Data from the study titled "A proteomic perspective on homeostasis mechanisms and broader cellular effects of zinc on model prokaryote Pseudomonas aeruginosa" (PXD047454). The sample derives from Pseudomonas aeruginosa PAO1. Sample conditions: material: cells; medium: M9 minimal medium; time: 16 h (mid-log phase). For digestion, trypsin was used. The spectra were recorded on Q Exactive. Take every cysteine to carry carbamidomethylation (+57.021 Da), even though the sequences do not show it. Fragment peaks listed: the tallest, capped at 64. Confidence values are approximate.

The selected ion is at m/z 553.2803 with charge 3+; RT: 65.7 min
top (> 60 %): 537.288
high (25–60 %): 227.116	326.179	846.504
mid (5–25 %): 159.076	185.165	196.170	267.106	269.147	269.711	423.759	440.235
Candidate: LVNSNESTYIPAGHR - tentative
Fragment annotation: y4 440.235, y5 +P 537.288, y5^2 269.147, a2 185.165